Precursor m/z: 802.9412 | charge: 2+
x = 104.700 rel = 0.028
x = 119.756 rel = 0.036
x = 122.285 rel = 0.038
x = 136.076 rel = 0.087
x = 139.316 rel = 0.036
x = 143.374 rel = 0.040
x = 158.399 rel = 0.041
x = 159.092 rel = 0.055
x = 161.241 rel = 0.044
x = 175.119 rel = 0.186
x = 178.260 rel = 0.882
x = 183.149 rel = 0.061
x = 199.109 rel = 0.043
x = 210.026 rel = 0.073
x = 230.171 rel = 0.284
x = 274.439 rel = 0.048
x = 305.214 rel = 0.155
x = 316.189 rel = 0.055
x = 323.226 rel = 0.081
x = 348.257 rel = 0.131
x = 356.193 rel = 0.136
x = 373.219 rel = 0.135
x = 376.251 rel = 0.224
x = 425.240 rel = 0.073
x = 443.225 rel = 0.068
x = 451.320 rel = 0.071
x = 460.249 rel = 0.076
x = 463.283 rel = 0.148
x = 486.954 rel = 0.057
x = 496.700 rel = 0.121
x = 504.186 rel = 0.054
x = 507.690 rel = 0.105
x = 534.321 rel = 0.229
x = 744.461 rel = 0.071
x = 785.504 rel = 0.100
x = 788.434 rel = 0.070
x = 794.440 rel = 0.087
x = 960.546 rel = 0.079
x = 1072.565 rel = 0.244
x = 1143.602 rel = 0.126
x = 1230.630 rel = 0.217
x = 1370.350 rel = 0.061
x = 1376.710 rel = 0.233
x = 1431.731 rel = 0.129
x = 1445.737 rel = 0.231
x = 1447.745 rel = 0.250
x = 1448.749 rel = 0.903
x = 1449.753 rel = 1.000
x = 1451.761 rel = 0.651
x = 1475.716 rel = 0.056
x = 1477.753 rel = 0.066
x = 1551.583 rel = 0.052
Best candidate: [TMTpro]-ASAPISQWSPTR
P(correct): 99%
Next best: none
PTMs: a TMTpro tag on the N-terminus
Formula: C65[13C]7H114N18[15N]2O21
Calculated monoisotopic mass: 1603.8643 Da
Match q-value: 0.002
Source protein: Myc target protein 1 (Myct1, Q8R411)
Species: Mus musculus
Ions assigned:
mz,ion
534.321,b3
376.251,b1
175.119,y1
305.214,tag ion
463.283,b2
356.193,y3-NH3
373.219,y3
348.257,a1
460.249,y4
744.461,b5
443.225,y4-NH3
159.092,imm(W)

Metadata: In terms of species, the sample is from Mus musculus. The sample: material: heart. Proteins were cut into peptides with trypsin. The instrument was Orbitrap Fusion Lumos, and the fragmentation method was HCD.